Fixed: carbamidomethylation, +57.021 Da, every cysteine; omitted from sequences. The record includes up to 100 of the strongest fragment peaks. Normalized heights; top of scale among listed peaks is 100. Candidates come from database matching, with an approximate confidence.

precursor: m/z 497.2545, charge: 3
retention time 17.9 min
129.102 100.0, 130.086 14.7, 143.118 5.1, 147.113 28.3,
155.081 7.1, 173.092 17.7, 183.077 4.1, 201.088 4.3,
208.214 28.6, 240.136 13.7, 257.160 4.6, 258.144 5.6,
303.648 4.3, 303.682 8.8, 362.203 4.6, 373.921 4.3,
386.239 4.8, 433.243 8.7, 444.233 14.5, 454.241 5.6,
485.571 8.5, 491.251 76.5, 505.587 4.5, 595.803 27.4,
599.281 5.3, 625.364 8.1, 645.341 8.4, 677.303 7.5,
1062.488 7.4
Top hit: EAVKKEQDEASQK - very strong, 99%
Modifications: none
Chemical formula: C61H104N18O25
Monoisotopic mass: 1488.7420 Da
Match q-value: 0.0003
Neutral mass: 1488.742 Da
Ions assigned:
- y1-H2O, 129.102
- y1-NH3, 130.086
- y1, 147.113
- a2, 173.092
- b2-H2O, 183.077
- b2, 201.088
- y2-H2O, 257.160
- y2-NH3, 258.144
- y3, 362.203
- KKE internal, 386.239
- y4, 433.243
- y12³⁺, 454.241
- p-H2O³⁺, 491.251
- y10²⁺, 595.803
- b11-H2O²⁺, 599.281
- y11²⁺, 645.341
- y6, 677.303
- y9, 1062.488

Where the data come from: The sample derives from Burkholderia sp. H5.7(2011). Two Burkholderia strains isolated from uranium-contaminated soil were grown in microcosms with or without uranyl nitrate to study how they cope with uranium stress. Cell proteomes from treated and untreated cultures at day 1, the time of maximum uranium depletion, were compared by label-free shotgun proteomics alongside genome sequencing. Conditions of this sample: strain: SRS-46; genome: SAMN08567954; material: cells; treatment: uranyl nitrate; dose: 1000 µM uranium; time: 1 day; medium: 4 M medium with 0.04% yeast extract. The sample was digested using trypsin. The instrument was Q Exactive.